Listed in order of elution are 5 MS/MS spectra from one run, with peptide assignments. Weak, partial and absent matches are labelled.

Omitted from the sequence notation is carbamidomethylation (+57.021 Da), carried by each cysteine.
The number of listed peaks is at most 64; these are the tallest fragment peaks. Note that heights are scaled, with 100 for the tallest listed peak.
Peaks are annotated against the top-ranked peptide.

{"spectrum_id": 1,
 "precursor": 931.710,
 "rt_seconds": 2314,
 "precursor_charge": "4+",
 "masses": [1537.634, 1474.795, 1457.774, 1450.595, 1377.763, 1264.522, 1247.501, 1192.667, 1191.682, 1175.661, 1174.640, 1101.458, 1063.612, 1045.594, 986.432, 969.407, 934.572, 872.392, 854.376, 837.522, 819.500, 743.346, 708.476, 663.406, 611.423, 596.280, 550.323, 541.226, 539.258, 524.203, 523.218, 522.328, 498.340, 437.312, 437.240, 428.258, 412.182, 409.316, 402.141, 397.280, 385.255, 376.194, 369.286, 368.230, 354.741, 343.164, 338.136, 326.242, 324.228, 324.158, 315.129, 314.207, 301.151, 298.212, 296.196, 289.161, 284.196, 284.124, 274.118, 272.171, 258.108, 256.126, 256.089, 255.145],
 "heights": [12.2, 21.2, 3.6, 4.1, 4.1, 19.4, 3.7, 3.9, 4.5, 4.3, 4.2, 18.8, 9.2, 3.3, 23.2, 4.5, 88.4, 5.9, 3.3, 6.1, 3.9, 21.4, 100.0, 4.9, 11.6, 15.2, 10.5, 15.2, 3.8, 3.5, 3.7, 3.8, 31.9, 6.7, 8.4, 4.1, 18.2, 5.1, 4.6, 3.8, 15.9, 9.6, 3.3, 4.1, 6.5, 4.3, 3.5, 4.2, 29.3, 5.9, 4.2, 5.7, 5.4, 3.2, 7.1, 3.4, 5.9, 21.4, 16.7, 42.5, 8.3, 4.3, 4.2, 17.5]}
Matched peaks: y2-NH3 255.145; int. EQ 258.108; y2 272.171; int. PGE 284.124; int. GEQ 315.129; int. PEP 324.158; int. PIL 324.228; y6++ 354.741; y3-NH3 368.230; y3 385.255; int. PGEQ 412.182; int. PEPI 437.240; int. PILI 437.312; y4 498.340; int. PGEQE 541.226; int. PEPIL 550.323; y5 611.423; int. PEPILI 663.406; y6 708.476; y7-H2O 819.500; y7 837.522; y8 934.572; y9-H2O 1045.594; y9 1063.612; y10-NH3 1174.640; y10 1191.682; y13-NH3 1457.774; y13 1474.795
Leading candidate: AQGVGIPEDSIFTM[+15.9949]ADRGECVPGEQEPEPILIPR
Certainty: fairly high, 90%

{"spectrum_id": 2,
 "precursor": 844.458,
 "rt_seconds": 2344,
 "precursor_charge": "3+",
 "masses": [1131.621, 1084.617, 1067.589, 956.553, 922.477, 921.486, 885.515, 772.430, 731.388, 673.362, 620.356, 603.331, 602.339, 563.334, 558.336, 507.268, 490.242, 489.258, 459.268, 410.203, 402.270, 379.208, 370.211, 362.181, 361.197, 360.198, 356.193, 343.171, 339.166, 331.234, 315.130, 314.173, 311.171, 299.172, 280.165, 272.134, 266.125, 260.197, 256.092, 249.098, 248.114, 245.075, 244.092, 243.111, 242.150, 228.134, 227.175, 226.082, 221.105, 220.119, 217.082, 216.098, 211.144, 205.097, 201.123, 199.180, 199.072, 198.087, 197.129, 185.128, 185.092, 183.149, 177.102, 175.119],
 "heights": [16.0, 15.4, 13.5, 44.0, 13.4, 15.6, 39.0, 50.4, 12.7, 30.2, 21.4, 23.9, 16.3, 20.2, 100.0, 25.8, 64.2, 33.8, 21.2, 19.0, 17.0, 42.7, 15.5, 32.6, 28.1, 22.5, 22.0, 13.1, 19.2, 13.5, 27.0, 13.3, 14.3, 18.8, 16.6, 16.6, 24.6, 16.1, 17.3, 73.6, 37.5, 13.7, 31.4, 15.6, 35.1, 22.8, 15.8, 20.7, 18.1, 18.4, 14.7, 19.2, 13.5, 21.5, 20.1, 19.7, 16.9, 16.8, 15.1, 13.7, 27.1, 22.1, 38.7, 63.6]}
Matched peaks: y1 175.119; a2 199.180; b2 227.175; y2-NH3 272.134; int. VDV 314.173; y3-NH3 343.171; y3 360.198; y4 459.268; y5 558.336; y6 673.362; y7 772.430; y8 885.515; y9 956.553; y10-NH3 1067.589; y10 1084.617
Leading candidate: ILRKAMKGFGTDEQAIVDVVANR
Certainty: fairly high, 90%

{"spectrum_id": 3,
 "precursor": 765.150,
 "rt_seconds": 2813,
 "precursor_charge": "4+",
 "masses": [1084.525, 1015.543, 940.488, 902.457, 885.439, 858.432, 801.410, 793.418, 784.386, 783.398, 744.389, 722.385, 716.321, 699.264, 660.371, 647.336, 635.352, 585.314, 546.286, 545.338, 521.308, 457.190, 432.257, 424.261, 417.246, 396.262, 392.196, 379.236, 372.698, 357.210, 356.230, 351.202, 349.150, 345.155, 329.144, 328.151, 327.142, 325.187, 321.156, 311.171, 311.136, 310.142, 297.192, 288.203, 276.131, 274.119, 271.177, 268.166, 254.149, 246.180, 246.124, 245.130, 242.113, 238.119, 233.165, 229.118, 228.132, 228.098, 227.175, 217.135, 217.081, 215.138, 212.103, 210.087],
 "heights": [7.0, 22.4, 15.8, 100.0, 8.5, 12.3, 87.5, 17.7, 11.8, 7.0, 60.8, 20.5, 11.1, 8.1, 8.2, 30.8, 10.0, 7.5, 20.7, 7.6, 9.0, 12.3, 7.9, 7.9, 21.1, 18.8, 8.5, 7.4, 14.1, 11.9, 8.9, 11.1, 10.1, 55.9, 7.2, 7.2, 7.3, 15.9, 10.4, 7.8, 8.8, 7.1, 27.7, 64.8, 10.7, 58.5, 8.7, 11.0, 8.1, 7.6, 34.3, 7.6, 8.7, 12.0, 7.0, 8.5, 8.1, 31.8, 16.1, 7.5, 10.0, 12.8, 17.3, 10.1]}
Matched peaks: int. LT 215.138; int. DT 217.081; int. IL 227.175; int. LD 229.118; y2-NH3 271.177; y2 288.203; int. PTE-H2O 310.142; int. PTE 328.151; y6++ 372.698; y3 417.246; int. PTEE 457.190; y4 546.286; y5 647.336; y6 744.389; y7-H2O 783.398; y7-NH3 784.386; y7 801.410; y8-NH3 885.439; y8 902.457; b9 940.488; y9 1015.543
Leading candidate: [+42.0106]-PGLTLCAKGCAAILDTGTSLITGPTEEIR
Certainty: medium, 75%
Alternatives: PGLTLCAK[+42.0106]GCAAILDTGTSLITGPTEEIR - very low, 15%

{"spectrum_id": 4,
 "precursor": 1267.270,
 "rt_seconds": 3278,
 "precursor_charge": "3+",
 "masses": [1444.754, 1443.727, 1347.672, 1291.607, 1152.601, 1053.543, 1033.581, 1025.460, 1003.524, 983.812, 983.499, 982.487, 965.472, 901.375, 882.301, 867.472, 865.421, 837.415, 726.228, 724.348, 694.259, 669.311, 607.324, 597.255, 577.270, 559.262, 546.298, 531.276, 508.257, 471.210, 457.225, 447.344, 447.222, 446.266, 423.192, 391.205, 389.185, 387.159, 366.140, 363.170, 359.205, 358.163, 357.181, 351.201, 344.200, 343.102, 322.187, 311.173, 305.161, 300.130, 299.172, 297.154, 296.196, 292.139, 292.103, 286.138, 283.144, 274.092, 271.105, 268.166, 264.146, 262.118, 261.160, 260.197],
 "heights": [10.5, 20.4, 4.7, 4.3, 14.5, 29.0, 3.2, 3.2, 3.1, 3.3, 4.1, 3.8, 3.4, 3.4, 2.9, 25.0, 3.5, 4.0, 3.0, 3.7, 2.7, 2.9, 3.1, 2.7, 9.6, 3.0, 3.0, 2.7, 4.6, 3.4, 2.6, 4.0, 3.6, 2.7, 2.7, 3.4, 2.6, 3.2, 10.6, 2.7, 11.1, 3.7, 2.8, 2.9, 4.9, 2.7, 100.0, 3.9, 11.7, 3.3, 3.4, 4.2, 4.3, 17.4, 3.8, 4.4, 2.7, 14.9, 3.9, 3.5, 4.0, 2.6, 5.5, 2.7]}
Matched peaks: int. FL 261.160; int. VAD 286.138; int. PGH 292.139; y2-NH3 305.161; y2 322.187; b4 387.159; int. ADFL 447.222; y4 508.257; int. PGHVAD 577.270; y5 607.324; y7 867.472; y8-NH3 965.472; y8 982.487; y9 1053.543; y10 1152.601; y13 1443.727
Leading candidate: NASNSCTVLSLLGAPCAFM[+15.9949]GSMAPGHVADFLVADFR
Certainty: low, 50%
Alternatives: NASNSCTVLSLLGAPCAFMGSM[+15.9949]APGHVADFLVADFR - low, 40%

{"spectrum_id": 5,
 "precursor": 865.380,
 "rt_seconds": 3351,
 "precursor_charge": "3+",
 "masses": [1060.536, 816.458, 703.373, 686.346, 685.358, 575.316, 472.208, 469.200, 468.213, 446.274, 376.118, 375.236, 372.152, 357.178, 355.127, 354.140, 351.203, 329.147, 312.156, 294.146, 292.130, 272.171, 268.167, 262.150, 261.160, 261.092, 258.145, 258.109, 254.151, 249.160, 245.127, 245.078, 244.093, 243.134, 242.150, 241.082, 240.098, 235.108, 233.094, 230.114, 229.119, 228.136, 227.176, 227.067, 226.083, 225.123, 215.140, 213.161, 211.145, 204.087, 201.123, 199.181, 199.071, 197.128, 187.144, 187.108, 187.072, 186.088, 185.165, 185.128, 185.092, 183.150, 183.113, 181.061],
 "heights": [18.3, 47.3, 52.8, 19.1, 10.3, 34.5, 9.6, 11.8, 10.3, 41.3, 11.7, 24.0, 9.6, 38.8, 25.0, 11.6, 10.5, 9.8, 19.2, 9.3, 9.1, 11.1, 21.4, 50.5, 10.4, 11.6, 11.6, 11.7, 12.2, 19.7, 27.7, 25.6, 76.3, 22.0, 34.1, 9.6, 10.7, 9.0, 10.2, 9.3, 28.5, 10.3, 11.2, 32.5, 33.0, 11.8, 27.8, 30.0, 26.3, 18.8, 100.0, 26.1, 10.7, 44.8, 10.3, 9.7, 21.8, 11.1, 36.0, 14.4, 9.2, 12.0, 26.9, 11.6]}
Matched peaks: a2 201.123; b2 229.119; y2-NH3 245.127; y2 262.150; int. QEA 329.147; b3 357.178; int. QDQ 372.152; y3 375.236; int. EDM 376.118; y4 446.274; b4 472.208; y5 575.316; y6-H2O 685.358; y6-NH3 686.346; y6 703.373; y7 816.458; y9 1060.536
Leading candidate: DLQDQLEDMMEDAN[+0.9840]EIQEALSR
Certainty: fairly high, 85%
Alternatives: something else - very low, 15%

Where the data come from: In terms of species, the sample is from Homo sapiens. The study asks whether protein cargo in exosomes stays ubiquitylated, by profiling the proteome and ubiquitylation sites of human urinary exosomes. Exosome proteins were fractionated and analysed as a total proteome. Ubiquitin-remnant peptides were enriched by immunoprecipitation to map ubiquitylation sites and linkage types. Experimental condition: material: urinary exosomes. Fragmentation was carried out by HCD.